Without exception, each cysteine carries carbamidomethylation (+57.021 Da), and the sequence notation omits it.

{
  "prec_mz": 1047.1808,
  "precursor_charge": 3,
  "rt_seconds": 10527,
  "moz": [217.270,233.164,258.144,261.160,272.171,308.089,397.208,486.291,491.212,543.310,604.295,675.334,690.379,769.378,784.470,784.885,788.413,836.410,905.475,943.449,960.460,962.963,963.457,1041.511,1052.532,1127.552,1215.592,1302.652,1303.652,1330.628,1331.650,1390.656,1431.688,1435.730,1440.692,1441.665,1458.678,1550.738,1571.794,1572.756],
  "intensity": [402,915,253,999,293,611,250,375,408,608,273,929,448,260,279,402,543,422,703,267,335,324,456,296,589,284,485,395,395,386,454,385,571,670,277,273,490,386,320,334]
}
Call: IFVGGLKDDIEDEHLQDYFSQFGPIEK [0.99]
PTMs: none | Molecular formula: C144H211N33O46 | Calculated mass: 3138.5186 Da | Precursor mass error: +0.6 ppm | Bond coverage: 13 of 26 | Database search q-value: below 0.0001 | Observed mass: 3138.521 Da
Ion assignments:
233.164  a2
258.144  y2-H2O
261.160  b2
397.208  internal-GPIE
486.291  y4
543.310  y5
690.379  y6
784.885  b14++
905.475  y8
960.460  y25+++
962.963  b17++
963.457  b17++ M+1
1041.511  precursor-NH3+++
1052.532  y9
1215.592  y10
1302.652  b12
1303.652  b12 M+1
1330.628  y11
1390.656  y24++
1431.688  b13
1440.692  y12-H2O
1441.665  y12-NH3
1458.678  y12
1550.738  b14-H2O
1571.794  y13

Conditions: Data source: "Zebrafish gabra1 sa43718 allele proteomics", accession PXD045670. Sample organism: Danio rerio. Recorded for this sample: material: whole brain homogenate. Protein cleavage by trypsin. Instrument of acquisition: Q Exactive.